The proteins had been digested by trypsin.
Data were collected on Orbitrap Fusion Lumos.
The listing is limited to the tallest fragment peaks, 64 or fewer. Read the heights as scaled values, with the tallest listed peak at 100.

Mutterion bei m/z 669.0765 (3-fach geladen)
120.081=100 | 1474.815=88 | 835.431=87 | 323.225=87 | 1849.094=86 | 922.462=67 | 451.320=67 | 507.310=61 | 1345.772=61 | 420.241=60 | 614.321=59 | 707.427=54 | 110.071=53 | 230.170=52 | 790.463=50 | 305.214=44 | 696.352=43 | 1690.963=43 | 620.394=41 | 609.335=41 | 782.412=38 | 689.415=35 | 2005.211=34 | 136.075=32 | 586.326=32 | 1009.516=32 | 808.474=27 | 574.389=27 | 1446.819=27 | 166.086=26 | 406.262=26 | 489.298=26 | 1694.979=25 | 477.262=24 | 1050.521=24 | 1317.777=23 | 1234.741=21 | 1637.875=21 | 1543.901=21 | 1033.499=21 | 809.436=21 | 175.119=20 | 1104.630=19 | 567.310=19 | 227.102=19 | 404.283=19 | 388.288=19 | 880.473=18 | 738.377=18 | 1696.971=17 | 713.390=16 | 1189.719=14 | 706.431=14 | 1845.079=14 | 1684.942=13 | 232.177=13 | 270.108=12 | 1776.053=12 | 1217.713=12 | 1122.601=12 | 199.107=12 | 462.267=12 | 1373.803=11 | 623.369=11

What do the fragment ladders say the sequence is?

The precursor, m/z 669.0765 with charge state 3+, has neutral mass 2004.208 Da.

The b ions, taken from the N-terminus, build up from a proton (1.007):
b1 420.241: +419.234 = D with the terminal +304.21
b2 567.310: +147.069 = F
b3 696.352: +129.042 = E
b4 809.436: +113.084 = L/I
b5 880.473: +71.037 = A
b6 1009.516: +129.043 = E
b7 1122.601: +113.085 = L/I
The last b ion falls 864.60 short of MH+ minus water, which corresponds to possibly K(+304.21) + K(+304.21)

Sequence with mass gaps: [TMTpro]-DFELAEL[864.60 Da]. Any L could be I.

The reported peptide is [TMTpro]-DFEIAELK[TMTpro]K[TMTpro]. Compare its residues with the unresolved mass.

864.60 = K[TMTpro]K[TMTpro] (calculated 864.604)
Calculated mass 2004.208 Da; observed 2004.208 Da.

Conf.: secure
Fragment matches:
120.081: immonium F
305.214: cleaved tag
420.241: b1
451.320: y1
567.310: b2
696.352: b3
809.436: b4
880.473: b5
1009.516: b6
1122.601: b7
2005.211: precursor
Probable second peptide in the scan: [TMTpro]-TTLSTFQSPEFSVTR, charge 3, m/z 669.02; its peaks: y1 175.119, y4 462.267, b2 507.310, y5 609.335, b3 620.394, b4 707.427, y6 738.377, b5 808.474, y7 835.431, y8 922.462, y9 1050.521